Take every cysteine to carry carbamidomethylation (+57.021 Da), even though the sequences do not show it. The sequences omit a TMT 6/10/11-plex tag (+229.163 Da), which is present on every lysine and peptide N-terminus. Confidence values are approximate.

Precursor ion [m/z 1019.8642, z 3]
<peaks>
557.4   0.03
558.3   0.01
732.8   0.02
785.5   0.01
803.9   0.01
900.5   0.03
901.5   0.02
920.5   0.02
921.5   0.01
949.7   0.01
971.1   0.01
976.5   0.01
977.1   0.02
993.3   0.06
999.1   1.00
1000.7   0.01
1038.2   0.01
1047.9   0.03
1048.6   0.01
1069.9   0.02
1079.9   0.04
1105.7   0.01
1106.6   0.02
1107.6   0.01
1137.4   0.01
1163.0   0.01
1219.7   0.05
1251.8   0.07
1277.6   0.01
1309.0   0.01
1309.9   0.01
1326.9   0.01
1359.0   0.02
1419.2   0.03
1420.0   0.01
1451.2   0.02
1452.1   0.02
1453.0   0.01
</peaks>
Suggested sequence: LVDVEDM[+15.9949]NYQAAKGEGEVCVK (0.90)
Monoisotopic mass: 3056.5767 Da | Precursor error: -1.9 ppm | Matched intensity: 8% | Bond coverage: 2 of 20 | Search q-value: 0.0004 | From protein: Long-chain-fatty-acid--CoA ligase 1 (Acsl1, P18163) | Position in protein: 492-512 | Taxon: Rattus norvegicus | Measured neutral mass: 3056.571 Da | Order not fixed by the main ion series: L1-D3, V4-D6, M7-K21
Peak assignments:
* 557.4 = b3
* 558.3 = b3 M+1
* 900.5 = b6
* 901.5 = b6 M+1
* 1079.9 = y15++

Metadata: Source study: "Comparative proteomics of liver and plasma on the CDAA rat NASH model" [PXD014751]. In terms of species, the sample is from Rattus norvegicus. The sample: strain: Han Wistar (RjHan:WI); time: 12 weeks on diet; diet: CDAA and CSAA animals mixed in one TMT plex. The proteins were cleaved with trypsin. Fragment spectra were generated by CID and measured on Orbitrap Fusion Lumos. Fragments were measured at unit resolution, so match them within 0.5 m/z.